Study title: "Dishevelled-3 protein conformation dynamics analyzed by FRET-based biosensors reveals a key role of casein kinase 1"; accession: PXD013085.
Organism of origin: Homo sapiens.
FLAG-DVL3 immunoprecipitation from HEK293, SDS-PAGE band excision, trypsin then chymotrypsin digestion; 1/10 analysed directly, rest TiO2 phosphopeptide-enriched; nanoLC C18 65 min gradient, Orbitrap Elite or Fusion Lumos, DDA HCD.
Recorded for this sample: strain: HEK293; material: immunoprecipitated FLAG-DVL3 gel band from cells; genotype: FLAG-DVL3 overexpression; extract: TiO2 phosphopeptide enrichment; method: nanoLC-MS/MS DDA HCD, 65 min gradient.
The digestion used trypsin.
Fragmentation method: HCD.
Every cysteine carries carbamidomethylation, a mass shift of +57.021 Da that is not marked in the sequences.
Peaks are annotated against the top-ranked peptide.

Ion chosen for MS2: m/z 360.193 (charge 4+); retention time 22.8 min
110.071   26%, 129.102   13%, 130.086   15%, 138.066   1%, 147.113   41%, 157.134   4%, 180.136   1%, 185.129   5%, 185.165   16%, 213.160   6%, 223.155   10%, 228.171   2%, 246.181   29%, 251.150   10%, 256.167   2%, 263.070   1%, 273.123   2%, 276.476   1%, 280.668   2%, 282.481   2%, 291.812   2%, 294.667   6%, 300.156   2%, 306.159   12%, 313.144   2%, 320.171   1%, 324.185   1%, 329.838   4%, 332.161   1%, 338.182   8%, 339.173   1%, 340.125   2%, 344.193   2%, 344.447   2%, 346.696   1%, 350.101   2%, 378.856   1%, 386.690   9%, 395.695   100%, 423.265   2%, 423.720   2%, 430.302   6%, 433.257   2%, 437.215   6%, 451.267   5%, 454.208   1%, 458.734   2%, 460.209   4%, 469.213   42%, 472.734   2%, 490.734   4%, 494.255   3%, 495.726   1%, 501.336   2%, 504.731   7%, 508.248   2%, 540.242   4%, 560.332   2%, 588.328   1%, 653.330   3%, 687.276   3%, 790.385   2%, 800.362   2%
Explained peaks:
| m/z | ion |
|---|---|
| 147.113 | y1 |
| 246.181 | y2 |
| 180.136 | y3(2+) |
| 430.302 | y4 |
| 501.336 | y5 |
| 494.255 | y9(2+) |
| 329.838 | y9(3+) |
| 251.150 | b2 |
| 338.182 | b3 |
| 451.267 | b4 |
| 588.328 | b5 |
| 294.667 | b5(2+) |
| 790.385 | b7 |
| 395.695 | b7(2+) |
| 469.213 | b8(2+) |
| 313.144 | b8(3+) |
| 504.731 | b9(2+) |
| 129.102 | y1-H2O |
| 130.086 | y1-NH3 |
| 228.171 | y2-H2O |
| 320.171 | b3-H2O |
| 433.257 | b4-H2O |
| 386.690 | b7-H2O(2+) |
| 460.209 | b8-H2O(2+) |
| 495.726 | b9-H2O(2+) |
| 223.155 | a2 |
| 560.332 | a5 |
| 344.193 | prec-CH4SO(4+) |
| 157.134 | internal-AI-CO |
| 185.129 | internal-AI |
| 185.165 | internal-IV-CO |
| 213.160 | internal-IV |
| 256.167 | internal-AAI |
| 263.070 | internal-DM(+15.99) |
| 340.125 | internal-HSD |
| 350.101 | internal-SDM(+15.99) |
| 110.071 | immonium H |
| 344.447 | prec-CH4SO(4+) M+1 |
Hits:
1) HLSIHSDM(+15.99)AAIVK [0.99]
Mods: oxidation on M8; Formula: C62H104N18O19S; Intensity explained: 86%; Bonds covered: 10 of 12; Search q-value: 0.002; Protein: Segment polarity protein dishevelled homolog DVL-3 (DVL3, Q92997); Position in protein: 405-417; Species: Homo sapiens; Observed mass: 1436.743 Da